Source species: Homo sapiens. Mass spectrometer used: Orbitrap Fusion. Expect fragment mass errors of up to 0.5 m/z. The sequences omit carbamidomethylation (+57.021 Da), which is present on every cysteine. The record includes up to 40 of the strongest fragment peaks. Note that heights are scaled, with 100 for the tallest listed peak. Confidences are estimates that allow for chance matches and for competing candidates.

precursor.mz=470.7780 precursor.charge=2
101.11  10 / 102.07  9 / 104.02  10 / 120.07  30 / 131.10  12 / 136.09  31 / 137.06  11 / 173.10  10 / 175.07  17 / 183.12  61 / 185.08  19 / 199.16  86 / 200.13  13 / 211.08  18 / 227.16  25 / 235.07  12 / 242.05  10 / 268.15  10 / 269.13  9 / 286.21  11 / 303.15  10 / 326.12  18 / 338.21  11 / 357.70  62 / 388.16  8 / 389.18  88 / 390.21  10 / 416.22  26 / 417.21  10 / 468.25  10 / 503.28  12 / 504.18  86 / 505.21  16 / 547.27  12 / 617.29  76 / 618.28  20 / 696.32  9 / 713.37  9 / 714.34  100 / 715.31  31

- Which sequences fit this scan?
  LLPLDFGR[Label:13C(6)15N(4)]
Certainty: 99%
Other candidates: none close

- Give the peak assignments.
  F immonium: 120.07
y1: 185.08
a2: 199.16
b2: 227.16
y2: 242.05
y6^2: 357.70
y3: 389.18
y3 isotope: 390.21
y4: 504.18
y4 isotope: 505.21
y5: 617.29
y5 isotope: 618.28
y6-H2O: 696.32
y6: 714.34
y6 isotope: 715.31